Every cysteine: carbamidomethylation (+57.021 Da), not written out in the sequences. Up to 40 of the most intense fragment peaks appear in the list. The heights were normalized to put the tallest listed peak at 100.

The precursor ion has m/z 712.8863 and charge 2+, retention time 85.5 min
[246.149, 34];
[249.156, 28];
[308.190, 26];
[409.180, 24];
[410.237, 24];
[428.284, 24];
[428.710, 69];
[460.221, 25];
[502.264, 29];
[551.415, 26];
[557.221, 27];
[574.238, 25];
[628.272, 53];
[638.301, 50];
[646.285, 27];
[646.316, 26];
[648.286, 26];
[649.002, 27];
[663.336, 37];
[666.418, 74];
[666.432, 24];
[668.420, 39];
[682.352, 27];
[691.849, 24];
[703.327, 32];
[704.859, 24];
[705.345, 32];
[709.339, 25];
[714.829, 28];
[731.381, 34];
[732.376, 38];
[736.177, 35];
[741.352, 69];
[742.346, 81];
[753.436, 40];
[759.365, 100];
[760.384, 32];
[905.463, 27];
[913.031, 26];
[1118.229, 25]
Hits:
1. QEAVSMIPPLLLN, 65%
2. other, 35%
Observed mass: 1423.758 Da
Fragment ions: 759.365: b7; 742.346: b7-NH3; 666.418: y6; 741.352: b7-H2O; 628.272: b6-H2O; 246.149: y2; 731.381: a7; 646.285: b6

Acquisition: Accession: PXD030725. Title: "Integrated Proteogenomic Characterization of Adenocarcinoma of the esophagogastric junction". Sample organism: Homo sapiens. Sample conditions: material: esophagogastric junction tissue. Protein digestion was performed with trypsin. Data were collected on autoflex.